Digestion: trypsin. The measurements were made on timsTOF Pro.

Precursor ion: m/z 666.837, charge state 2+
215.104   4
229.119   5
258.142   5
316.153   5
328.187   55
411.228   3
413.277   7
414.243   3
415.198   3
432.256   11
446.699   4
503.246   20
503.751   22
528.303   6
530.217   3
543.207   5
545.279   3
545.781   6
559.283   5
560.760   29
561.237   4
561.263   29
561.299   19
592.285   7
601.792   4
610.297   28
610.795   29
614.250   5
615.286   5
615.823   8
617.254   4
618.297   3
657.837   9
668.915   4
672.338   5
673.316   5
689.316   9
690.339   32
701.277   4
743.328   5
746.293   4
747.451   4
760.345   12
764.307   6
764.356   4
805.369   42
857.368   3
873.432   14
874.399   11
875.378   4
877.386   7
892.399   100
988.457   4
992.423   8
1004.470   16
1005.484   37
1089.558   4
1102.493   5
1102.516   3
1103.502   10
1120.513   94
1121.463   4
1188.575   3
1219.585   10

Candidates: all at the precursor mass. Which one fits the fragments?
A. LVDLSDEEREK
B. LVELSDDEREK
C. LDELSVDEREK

A, sequence LVDLSDEEREK. Matches (b and y ions) = 13 for A, 6 for B and 5 for C.

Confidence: near certain
Fragment assignments:
ion	m/z
y7	892.399
y9	1120.513
b3	328.187
y6	805.369
y8	1005.484
y5	690.339
y9++ isotope	561.263
y10++ isotope	610.795
y9++	560.760
y10++	610.297
y8++ isotope	503.751
y8++	503.246
y4	561.299
y7-H2O	874.399
y3	432.256
y10	1219.585
parent-H2O++	657.837
b5	528.303
y5-H2O	672.338
y5-NH3	673.316
y9-H2O	1102.493
y2-H2O	258.142
internal DL	229.119
internal VD	215.104
y7-NH3	875.378
y8-NH3	988.457
y3-H2O	414.243
internal DEER	530.217